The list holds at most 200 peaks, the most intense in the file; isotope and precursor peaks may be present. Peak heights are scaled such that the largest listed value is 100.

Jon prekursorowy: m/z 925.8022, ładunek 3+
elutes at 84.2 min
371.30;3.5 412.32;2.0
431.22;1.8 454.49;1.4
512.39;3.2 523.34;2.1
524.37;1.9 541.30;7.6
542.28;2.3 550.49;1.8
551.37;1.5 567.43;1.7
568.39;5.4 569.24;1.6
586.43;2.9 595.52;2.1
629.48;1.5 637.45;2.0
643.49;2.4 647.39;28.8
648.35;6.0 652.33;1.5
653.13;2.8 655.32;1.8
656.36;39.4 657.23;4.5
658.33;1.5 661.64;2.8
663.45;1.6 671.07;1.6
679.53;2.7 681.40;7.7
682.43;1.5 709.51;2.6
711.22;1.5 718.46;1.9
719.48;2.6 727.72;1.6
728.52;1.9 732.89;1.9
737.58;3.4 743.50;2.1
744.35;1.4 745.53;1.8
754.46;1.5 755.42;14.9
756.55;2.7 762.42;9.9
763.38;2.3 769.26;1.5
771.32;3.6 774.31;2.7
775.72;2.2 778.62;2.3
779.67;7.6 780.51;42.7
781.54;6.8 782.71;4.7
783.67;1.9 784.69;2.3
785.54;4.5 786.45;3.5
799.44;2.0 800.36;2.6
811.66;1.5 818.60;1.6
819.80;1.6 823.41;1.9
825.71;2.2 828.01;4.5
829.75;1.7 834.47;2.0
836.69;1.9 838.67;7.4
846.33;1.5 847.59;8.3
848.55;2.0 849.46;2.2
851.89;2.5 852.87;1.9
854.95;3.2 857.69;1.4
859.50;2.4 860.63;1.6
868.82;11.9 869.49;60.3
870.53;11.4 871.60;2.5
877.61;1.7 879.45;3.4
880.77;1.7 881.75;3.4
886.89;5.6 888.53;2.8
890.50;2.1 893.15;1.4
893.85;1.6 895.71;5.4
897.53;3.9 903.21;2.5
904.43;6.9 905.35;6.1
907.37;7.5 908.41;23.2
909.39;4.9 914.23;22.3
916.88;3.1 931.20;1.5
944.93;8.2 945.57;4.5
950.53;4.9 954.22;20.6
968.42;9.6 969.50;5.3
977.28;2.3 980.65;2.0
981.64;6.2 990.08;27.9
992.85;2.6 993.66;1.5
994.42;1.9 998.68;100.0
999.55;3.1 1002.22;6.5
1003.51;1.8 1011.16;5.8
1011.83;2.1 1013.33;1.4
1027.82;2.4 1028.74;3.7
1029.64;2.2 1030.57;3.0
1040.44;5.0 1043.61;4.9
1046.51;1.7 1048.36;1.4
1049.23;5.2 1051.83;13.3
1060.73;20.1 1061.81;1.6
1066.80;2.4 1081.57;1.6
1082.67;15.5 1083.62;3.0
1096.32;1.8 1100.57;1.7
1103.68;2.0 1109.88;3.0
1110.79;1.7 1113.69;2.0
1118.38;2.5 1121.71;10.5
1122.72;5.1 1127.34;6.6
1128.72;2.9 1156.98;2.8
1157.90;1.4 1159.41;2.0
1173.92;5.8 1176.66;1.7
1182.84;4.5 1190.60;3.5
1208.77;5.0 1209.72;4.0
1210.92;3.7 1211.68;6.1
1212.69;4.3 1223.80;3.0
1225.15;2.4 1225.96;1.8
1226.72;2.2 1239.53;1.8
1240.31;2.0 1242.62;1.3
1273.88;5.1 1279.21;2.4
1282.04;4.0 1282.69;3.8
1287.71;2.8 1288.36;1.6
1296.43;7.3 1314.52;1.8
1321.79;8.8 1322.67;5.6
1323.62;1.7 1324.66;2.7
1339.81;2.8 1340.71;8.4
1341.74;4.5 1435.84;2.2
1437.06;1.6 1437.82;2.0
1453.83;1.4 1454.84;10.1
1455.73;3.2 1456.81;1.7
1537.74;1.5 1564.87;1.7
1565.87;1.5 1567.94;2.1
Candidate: VINK(+8)SETPPFSINEENVNVDENIR(+10) 99%
PTMs: a heavy SILAC label on K4 and a heavy SILAC label on R24 | Monoisotopic mass: 2774.3842 Da | Error: +0.2 ppm | Intensity explained: 47% | Bonds covered: 15 of 23 | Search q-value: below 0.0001 | Neutral mass: 2774.385 Da
Peak assignments:
ion	m/z
y3	412.32
y4-H2O	523.34
y4	541.30
y4+i	542.28
y5	656.36
y5+i	657.23
b6	679.53
y6	755.42
y6+i	756.55
b7-H2O	762.42
b7-H2O+i	763.38
b7	780.51
b7+i	781.54
b15^2	847.59
b8-H2O	859.50
b8-H2O+i	860.63
y7	869.49
y7+i	870.53
b17^2	954.22
y8	968.42
y8+i	969.50
y17^2	998.68
b19-H2O^2	1051.83
b19^2	1060.73
y9	1082.67
y9+i	1083.62
b10	1121.71
b10+i	1122.72
b11	1208.77
b11+i	1209.72
y10	1211.68
y10+i	1212.69
y21^2	1225.15
b12	1321.79
y11	1340.71
y11+i	1341.74
b13	1435.84
y12	1454.84
y12+i	1455.73

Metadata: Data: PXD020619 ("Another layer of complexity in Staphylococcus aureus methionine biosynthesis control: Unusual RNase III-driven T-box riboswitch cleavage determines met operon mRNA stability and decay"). Sample species: Staphylococcus aureus subsp. aureus str. Newman. The study examines how a T-box riboswitch and RNase III/RNase J-mediated RNA decay control the methionine biosynthesis operon metICFE-mdh in Staphylococcus aureus. For proteomics, bacteria grown in chemically defined medium without methionine were given methionine and sampled over time, both for label-free protein quantification and for protein half-life determination by a SILAC-style heavy/light arginine and lysine medium switch. Peptides were generated by digestion with trypsin. Method used for fragmentation: CID. Expect fragment mass errors of up to 0.5 m/z.